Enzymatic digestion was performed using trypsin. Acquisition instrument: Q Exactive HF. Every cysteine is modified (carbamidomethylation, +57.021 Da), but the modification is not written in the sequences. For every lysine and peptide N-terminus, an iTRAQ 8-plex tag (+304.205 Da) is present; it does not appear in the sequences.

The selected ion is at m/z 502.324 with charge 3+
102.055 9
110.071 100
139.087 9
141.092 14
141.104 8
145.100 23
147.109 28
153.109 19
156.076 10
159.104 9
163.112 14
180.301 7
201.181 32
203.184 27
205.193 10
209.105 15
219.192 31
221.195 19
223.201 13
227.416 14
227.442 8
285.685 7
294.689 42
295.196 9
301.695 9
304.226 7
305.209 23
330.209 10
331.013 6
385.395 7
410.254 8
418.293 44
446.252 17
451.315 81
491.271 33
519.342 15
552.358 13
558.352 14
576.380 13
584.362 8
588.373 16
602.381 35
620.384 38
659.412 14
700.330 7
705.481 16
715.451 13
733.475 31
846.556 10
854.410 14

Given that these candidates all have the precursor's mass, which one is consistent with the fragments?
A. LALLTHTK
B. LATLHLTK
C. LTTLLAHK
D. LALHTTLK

The peptide is LTTLLAHK (C). The b and y ions that match come to 3 for A, 3 for B, 10 for C and 2 for D.

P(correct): 99%
Identified fragments: 110.071 is immonium H, 294.689 is y2 2+, 305.209 is intact tag, 330.209 is y3 2+, 418.293 is b1, 451.315 is y1, 519.342 is b2, 588.373 is y2, 602.381 is b3-H2O, 620.384 is b3, 659.412 is y3, 705.481 is a4, 715.451 is b4-H2O, 733.475 is b4, 846.556 is b5